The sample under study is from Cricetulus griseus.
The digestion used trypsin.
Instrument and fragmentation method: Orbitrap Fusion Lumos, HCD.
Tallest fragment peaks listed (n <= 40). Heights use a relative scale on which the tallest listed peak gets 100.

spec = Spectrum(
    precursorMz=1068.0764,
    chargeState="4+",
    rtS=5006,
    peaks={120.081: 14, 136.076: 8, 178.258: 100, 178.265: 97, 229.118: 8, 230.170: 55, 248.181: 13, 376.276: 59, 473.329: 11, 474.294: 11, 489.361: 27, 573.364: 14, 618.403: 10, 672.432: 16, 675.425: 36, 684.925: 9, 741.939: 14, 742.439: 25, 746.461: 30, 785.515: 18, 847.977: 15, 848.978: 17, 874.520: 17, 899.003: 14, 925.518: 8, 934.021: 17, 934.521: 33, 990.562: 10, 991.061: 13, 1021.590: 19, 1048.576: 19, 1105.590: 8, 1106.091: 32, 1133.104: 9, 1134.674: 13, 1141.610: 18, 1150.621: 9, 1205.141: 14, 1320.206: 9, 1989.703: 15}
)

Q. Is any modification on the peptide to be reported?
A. Yes (a TMT 6/10/11-plex tag on the N-terminus and a TMT 6/10/11-plex tag on K35).

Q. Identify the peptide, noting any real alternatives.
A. (+229.16)-MLVVLLQANRDPDTAIDDAQVELDAQALFQAGELK(+229.16) [0.99]

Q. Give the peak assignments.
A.
immonium F 120.081
ID internal 229.118
whole tag 230.170
y1 376.276
b2 474.294
y2 489.361
b3 573.364
y3 618.403
b4 672.432
y4 675.425
b11 2+ 741.939
y5 746.461
b5 785.515
b13 2+ 847.977
y6 874.520
b15 2+ 934.021
b15 2+ isotope 934.521
b16 2+ 990.562
b16 2+ isotope 991.061
y7 1021.590
b18 2+ 1105.590
y8 1134.674
b20 2+ 1205.141

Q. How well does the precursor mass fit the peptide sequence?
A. The calculated m/z is 1068.0765, so the error is -0.1 ppm.